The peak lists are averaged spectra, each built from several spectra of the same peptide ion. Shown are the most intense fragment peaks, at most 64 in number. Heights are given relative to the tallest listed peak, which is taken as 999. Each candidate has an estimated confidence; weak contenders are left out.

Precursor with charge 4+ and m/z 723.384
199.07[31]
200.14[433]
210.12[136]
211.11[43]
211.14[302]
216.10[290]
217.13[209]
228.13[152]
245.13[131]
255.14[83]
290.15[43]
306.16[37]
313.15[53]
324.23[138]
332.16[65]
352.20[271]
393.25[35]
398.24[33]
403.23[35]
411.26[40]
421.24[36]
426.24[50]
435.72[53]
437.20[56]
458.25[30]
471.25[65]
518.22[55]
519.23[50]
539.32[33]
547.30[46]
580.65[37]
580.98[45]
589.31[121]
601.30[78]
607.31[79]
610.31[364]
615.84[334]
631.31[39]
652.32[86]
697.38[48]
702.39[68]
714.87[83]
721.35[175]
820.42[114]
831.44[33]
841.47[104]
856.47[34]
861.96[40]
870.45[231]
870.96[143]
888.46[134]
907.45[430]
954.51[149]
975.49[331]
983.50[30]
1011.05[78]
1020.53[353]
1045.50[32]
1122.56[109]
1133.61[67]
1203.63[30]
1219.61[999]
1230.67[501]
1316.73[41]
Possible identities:
  RFKDEGPILFIHTGGAPALFAYHPHV [0.90]
Mods: none
Calculated mass: 2889.5079 Da
Explained intensity: 15%
Bonds covered: 10 of 25
Stretches of unproven order: R1-K3, E5-I11, H12-A16, P17-A18, F20-A21, H25-V26
Annotation: 245.13 [y4++]; 255.14 [y2]; 352.20 [y3]; 435.72 [y7++]; 471.25 [y4-H2O]; 547.30 [b4]; 580.65 [b16+++]; 580.98 [b16+++ 13C]; 652.32 [y5]; 820.42 [y23+++]; 861.96 [b16-NH3++]; 954.51 [b18++]; 983.50 [y8]; 1011.05 [b19++]; 1316.73 [b11]

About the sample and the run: Derived from Escherichia coli. Fragmentation was carried out by HCD.